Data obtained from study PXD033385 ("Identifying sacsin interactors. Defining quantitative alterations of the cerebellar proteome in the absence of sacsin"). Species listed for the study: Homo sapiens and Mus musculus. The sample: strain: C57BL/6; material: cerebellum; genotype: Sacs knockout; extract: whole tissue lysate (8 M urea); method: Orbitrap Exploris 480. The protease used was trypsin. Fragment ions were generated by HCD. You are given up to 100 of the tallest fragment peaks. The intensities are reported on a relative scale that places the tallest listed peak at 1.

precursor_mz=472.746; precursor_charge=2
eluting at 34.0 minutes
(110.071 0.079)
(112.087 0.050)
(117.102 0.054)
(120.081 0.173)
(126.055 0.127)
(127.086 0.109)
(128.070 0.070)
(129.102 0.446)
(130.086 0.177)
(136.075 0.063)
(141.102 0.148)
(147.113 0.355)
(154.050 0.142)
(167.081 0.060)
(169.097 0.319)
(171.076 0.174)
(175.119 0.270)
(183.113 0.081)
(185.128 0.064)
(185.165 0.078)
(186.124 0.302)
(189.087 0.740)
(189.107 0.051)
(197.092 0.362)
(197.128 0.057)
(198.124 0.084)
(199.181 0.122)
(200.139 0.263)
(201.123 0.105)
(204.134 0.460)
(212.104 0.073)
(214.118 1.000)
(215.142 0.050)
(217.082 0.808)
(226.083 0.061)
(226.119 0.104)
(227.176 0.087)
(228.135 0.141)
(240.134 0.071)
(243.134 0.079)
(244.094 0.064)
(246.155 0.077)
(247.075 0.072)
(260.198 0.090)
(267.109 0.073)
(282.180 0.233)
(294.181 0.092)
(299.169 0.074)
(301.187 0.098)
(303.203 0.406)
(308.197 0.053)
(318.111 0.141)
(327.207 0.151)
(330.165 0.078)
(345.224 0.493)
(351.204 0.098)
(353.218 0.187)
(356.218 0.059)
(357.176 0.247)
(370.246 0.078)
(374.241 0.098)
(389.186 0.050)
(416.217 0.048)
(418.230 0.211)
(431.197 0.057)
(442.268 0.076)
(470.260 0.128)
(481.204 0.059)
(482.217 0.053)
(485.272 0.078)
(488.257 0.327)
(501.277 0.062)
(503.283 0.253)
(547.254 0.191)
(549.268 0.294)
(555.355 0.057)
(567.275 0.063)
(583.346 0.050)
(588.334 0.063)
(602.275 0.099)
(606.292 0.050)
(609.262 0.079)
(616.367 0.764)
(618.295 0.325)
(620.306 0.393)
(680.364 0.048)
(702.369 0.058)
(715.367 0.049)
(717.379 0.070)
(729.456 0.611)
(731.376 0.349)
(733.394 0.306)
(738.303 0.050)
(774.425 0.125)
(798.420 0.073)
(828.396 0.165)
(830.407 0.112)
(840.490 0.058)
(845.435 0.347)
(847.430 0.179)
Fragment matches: 129.102 = y1-18; 130.086 = y1-17; 147.113 = y1; 186.124 = a2; 197.092 = b2-17; 204.134 = y2; 214.118 = b2; 299.169 = int. NLA; 303.203 = y3; 327.207 = b3; 547.254 = y5; 618.295 = y6; 731.376 = y7; 828.396 = y8-17
Possible sequences:
#1 VNLAM(+15.99)D(-18.01)VGK, probability 0.85
#2 anything else, probability 0.15
PTMs: oxidation on M5 and dehydration on D6 | Chemical formula: C40H69N11O13S | Calculated monoisotopic mass: 943.4797 Da | Share of listed intensity explained: 27% | Cleavages seen: 6 of 8 | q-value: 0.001 | Protein match: Pyruvate kinase PKM (Pkm, P52480) | Measured neutral mass: 943.477 Da | Order not fixed by the main ion series: V1-N2, M5-D6